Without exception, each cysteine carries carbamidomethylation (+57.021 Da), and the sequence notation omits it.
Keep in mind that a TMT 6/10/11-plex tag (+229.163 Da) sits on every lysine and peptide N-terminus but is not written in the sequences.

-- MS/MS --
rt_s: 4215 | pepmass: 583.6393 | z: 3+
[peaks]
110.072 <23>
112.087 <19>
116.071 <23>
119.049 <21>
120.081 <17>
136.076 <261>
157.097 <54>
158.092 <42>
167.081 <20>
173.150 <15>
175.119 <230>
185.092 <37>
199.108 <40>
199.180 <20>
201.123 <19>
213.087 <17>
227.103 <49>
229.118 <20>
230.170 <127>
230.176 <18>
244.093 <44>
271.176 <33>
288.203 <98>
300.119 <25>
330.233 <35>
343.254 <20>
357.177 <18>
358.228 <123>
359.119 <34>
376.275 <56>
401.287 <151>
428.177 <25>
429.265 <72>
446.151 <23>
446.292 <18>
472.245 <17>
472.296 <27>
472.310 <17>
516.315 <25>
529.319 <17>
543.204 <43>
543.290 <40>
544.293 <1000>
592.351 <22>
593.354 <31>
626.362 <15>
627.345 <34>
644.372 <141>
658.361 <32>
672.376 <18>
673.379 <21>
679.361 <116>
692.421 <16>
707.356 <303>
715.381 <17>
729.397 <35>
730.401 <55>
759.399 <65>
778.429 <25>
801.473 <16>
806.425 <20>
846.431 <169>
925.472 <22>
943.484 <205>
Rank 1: QADYVPSDQDLLR [very strong, 99%]
Modified residues: only the fixed ones
Elemental formula: C73[13C]4H122N19[15N]O26
Monoisotopic mass: 1747.8944 Da
Precursor error: +1.0 ppm
Intensity explained: 84%
From protein: Guanine nucleotide-binding protein G(s) subunit alpha isoforms short (GNAS, P63092)
Location: 187-199
Taxon: Homo sapiens
Measured neutral mass: 1747.896 Da
Residues whose order the peaks leave open: none
Matched peaks: 112.087 -> imm. R-NH3, 136.076 -> imm. Y, 157.097 -> internal PS-CO, 158.092 -> y1-NH3, 167.081 -> internal PS-H2O, 175.119 -> y1, 185.092 -> internal PS, 201.123 -> internal DL-CO, 229.118 -> internal DL, 230.170 -> cleaved tag, 244.093 -> internal DQ, 271.176 -> y2-NH3, 288.203 -> y2, 300.119 -> internal PSD, 330.233 -> a1, 357.177 -> internal QDL, 358.228 -> b1, 359.119 -> internal DQD, 401.287 -> y3, 428.177 -> internal PSDQ, 429.265 -> b2, 446.151 -> internal SDQD, 472.245 -> y8²⁺, 516.315 -> y4, 543.204 -> internal PSDQD, 544.293 -> b3, 626.362 -> y5-H2O, 627.345 -> y5-NH3, 644.372 -> y5, 679.361 -> a4, 707.356 -> b4, 759.399 -> y6, 778.429 -> a5, 806.425 -> b5, 846.431 -> y7, 925.472 -> y8-H2O, 943.484 -> y8

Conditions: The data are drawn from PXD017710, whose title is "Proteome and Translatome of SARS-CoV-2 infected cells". Organism(s): Homo sapiens. Experimental condition: run type: fraction series; material: cells; fraction: 1. The protein sample was treated with trypsin for digestion. Acquired on Q Exactive HF with HCD.